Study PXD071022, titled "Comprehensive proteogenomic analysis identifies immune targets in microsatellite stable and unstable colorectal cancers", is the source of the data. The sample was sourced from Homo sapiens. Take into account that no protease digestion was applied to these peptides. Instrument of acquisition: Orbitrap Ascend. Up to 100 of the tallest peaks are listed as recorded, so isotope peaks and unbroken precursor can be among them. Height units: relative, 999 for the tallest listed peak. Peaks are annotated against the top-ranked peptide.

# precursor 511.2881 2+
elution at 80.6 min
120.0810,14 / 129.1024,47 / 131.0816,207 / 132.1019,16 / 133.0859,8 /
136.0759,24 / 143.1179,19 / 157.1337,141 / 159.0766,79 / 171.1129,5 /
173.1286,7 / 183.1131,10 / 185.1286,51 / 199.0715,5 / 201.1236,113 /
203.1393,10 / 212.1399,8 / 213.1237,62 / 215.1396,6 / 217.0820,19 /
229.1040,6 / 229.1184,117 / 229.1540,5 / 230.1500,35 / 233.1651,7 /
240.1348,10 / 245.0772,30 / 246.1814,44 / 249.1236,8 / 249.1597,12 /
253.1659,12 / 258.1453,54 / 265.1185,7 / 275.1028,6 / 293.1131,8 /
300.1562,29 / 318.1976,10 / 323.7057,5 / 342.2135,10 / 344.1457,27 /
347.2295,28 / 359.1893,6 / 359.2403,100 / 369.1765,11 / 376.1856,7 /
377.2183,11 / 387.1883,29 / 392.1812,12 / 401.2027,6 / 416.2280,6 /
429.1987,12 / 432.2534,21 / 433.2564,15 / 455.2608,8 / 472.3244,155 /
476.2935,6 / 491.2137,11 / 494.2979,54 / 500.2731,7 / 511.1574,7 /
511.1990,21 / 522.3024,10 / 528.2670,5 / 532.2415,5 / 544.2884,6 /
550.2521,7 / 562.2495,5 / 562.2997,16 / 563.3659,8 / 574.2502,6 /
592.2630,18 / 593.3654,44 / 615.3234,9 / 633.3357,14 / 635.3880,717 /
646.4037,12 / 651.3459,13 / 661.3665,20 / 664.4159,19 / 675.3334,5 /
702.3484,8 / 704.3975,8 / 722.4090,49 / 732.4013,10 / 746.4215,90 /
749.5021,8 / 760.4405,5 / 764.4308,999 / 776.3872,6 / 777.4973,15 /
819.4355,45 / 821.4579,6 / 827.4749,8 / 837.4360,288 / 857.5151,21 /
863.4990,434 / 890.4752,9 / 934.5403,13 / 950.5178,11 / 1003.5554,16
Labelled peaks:
ion	m/z
y_6	764.4308
y_5	635.3880
y_7	863.4990
a_2	131.0816
y_4	472.3244
int VE	229.1184
int VE-CO	201.1236
y_3	359.2403
y_6-H2O	746.4215
b_2	159.0766
b_3	258.1453
y_2-H2O	185.1286
b_7	819.4355
a_3	230.1500
b_4	387.1883
int AVE	300.1562
immonium Y	136.0759
y_7^2+	432.2534
int AV-CO	143.1179
y_1	132.1019
int EYIR	562.2997
int YIR	433.2564
y_8	934.5403
int VEY	392.1812
b_4-H2O	369.1765
b_3-H2O	240.1348
y_5^2+	318.1976
y_3-NH3	342.2135
y_2	203.1393
b_8	890.4752
int EY	293.1131
int EY-CO	265.1185
b_5	550.2521
int EY-H2O	275.1028
b_5-H2O	532.2415
int AV	171.1129
Putative peptide: SAVEYIRAL
Conf.: 99%
Mods: none
Elemental formula: C46H76N12O14
Calculated mass: 1020.5604 Da
Explained intensity: 72%
Bond coverage: 8 of 8
Residues whose order the peaks leave open: none